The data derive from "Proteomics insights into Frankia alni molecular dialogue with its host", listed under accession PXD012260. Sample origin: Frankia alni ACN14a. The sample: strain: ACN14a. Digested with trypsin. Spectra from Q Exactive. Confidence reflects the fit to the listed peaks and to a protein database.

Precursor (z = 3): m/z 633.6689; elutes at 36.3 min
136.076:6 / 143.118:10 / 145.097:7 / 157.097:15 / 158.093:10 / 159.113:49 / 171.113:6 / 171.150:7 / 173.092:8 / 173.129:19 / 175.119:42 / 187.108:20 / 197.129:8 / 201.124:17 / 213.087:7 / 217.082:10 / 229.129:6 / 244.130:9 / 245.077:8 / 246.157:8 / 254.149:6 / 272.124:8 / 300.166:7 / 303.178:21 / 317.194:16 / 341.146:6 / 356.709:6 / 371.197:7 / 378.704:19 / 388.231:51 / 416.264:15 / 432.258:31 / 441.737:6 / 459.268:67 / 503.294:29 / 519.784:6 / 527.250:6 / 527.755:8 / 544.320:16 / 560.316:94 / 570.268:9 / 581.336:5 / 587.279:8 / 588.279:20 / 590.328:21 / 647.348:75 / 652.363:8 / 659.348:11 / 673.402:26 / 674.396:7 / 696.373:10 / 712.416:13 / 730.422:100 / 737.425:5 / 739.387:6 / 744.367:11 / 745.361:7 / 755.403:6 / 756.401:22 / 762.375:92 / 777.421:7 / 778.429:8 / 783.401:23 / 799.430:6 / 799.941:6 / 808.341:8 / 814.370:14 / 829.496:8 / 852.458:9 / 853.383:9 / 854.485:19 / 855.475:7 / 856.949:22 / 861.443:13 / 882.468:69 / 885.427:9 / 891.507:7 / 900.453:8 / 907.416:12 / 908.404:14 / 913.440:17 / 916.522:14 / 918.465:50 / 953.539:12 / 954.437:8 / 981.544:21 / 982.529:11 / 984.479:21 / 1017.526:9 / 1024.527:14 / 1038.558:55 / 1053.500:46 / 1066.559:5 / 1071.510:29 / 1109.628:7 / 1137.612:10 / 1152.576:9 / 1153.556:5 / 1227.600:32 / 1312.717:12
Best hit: SVDERPVVVGVDGSAGSLR
Certainty: 0.99
Runners-up: none in contention
Modified residues: none
Elemental formula: C79H135N25O29
Monoisotopic mass: 1897.9858 Da
Error: -0.5 ppm
Backbone bonds with an ion: 13 of 18
Protein: Stress-inducible protein putative adenine nucleotide-binding domain (FRAAL4243, Q0RHY8)
Location: 158-176
Taxon: Frankia alni
Precursor neutral mass: 1897.985 Da
Fragment matches:
  560.32 b11-H2O++
  762.38 y8+
  647.35 y7+
  882.47 b8+
  1038.56 b10+
  918.47 y10+
  159.11 a2+
  175.12 y1+
  432.26 y4+
  503.29 y5+
  783.40 b7+
  856.95 y17++
  590.33 y6+
  981.54 b9+
  187.11 b2+
  173.13 internal SL-CO
  201.12 internal SL
  157.10 internal VG
  861.44 y9+
  1312.72 y14+
  953.54 a9+
  744.37 y8-H2O+
  158.09 y1-NH3+
  217.08 internal DE-CO
  1017.53 y11+
  587.28 b5+
  900.45 y10-H2O+
  245.08 internal DE
  197.13 internal PV
  272.12 internal GVD
  441.74 b8++
  755.40 a7+
  519.78 b10++
  799.43 y16++